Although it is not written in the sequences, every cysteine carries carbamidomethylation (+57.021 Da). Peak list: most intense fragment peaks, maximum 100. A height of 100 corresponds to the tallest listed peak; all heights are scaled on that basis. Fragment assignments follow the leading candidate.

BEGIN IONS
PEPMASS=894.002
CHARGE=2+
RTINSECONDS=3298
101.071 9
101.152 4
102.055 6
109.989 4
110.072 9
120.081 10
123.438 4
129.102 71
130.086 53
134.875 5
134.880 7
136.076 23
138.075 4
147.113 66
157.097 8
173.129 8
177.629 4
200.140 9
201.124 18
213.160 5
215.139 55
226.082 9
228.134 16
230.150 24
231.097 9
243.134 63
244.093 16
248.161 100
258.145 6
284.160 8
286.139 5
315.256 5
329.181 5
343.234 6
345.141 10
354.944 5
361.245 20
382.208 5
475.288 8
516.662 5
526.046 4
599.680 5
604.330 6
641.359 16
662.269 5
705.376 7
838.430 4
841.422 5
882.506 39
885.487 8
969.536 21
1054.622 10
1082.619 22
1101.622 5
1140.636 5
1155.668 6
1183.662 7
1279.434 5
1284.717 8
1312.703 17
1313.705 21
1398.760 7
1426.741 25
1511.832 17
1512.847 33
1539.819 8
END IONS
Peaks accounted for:
248.161 y2
129.102 y1-H2O
147.113 y1
243.134 b2
215.139 a2
130.086 y1-NH3
882.506 b7
1426.741 b12
230.150 y2-H2O
1082.619 b9
969.536 b8
1313.705 b11 isotope
361.245 y3
201.124 internal SL
1312.703 b11
1511.832 a13
641.359 b5
228.134 internal NL
244.093 internal EN
345.141 internal TEN
1054.622 a9
226.082 internal EN-H2O
200.140 internal NL-CO
231.097 internal TE
101.071 immonium Q
1284.717 y11-H2O
475.288 y4
1539.819 b13
173.129 internal SL-CO
885.487 prec-NH3 2+
1183.662 b10
705.376 y6
1398.760 a12
102.055 immonium E
604.330 y5
343.234 y3-H2O
1155.668 a10
329.181 internal LQS
Candidates:
* IEIERLQSLTENLTK (high)
Formula: C77H135N21O27 | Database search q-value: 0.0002 | Protein's organism: Mus musculus

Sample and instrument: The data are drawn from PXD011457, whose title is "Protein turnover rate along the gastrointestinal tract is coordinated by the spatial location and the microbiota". In terms of species, the sample is from Mus musculus. Sample details: treatment: germ-free. The protease used was trypsin. Method used for fragmentation: HCD.